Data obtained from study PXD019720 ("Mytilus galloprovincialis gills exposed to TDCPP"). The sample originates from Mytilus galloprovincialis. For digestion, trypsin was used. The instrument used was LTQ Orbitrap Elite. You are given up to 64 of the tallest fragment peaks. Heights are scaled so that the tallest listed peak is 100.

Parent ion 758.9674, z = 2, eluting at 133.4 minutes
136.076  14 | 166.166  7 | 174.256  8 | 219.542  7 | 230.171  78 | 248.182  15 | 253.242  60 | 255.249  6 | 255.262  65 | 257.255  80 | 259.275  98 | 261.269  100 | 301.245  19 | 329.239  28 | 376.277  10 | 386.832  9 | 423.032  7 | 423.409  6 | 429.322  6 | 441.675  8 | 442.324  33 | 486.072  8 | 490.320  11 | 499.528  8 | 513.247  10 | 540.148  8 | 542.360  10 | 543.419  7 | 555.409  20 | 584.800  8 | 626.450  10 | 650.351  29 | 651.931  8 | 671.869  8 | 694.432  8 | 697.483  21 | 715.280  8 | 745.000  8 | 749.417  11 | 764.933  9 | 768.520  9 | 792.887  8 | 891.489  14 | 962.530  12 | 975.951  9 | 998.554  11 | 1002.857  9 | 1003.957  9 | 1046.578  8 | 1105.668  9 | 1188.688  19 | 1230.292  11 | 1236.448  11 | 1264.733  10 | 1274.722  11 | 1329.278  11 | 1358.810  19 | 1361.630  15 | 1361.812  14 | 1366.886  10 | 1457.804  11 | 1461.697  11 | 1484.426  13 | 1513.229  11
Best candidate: [TMT6plex]-VLLAAAVC[Carbamidomethyl]NK[TMT6plex]
Confidence: 99%
Not ruled out: none found
Modifications: a TMT 6/10/11-plex tag on the N-terminus, carbamidomethylation on C8 and a TMT 6/10/11-plex tag on K10
Calculated mass: 1515.9213 Da
Precursor mass error: -0.7 ppm
Intensity explained: 27%
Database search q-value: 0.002
Precursor neutral mass: 1515.920 Da
Assignments: y1 = 376.277; y2 = 490.320; y3 = 650.351; y4 = 749.417; y6 = 891.489; y7 = 962.530; b1 = 329.239; b2 = 442.324; b3 = 555.409; b4 = 626.450; b5 = 697.483; b6 = 768.520; a1 = 301.245; tag ion = 230.171